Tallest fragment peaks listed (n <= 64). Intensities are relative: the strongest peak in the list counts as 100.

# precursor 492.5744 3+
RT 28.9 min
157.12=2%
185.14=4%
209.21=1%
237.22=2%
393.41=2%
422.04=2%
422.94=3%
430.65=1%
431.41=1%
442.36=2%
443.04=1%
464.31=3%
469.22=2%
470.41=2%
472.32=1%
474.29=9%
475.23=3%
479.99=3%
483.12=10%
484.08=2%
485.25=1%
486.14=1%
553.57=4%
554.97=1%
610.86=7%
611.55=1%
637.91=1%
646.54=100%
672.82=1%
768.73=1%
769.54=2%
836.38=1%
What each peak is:
* 553.57 = y9++
* 610.86 = y10++
* 646.54 = y11++
* 185.14 = b2+
* 157.12 = a2+
First choice: ALADNKPDENFNK
Probability: 90%
Theoretical neutral mass: 1474.7052 Da | Intensity explained: 65% | Bond coverage: 3 of 12 | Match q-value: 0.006

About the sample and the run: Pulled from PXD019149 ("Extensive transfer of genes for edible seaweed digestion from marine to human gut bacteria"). The sample is from Bacteroides thetaiotaomicron. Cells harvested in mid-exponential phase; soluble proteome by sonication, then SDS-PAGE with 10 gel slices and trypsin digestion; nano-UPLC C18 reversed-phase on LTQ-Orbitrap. Sample conditions: strain: 3731. Protein cleavage by trypsin. Tandem mass spectra were obtained on LTQ Orbitrap Classic by means of CID fragmentation. Fragment m/z values are accurate only to about 0.5.